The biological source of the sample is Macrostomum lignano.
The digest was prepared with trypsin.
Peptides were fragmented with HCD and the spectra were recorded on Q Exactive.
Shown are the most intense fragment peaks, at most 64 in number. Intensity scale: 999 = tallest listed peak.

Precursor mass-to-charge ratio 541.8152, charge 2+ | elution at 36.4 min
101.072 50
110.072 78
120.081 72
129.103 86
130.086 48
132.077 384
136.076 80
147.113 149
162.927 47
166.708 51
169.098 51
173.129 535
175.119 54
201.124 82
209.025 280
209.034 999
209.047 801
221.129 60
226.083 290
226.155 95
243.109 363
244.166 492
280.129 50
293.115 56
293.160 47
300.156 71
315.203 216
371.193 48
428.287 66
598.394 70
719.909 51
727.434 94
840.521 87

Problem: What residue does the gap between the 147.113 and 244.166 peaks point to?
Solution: gap=97.053; residue=proline (P); residue mass=97.053

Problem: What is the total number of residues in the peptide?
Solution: Peptide length = 10 residues.

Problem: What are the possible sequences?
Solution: NQLEGIIAPK - 99%

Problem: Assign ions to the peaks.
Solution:
147.113 y1
244.166 y2
315.203 y3
428.287 y4
598.394 y6
727.434 y7
840.521 y8
243.109 b2
129.103 y1-H2O
130.086 y1-NH3
226.155 y2-H2O
226.083 b2-NH3
300.156 int(LEG)
371.193 int(QLE)
101.072 imm. Q

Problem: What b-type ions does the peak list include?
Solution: b2.

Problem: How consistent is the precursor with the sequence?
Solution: The mass error is +2.5 ppm, as the calculated m/z is 541.8139.

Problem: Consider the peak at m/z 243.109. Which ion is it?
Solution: m/z 243.109 is b2: the first 2 residues (NQ), charge 1+.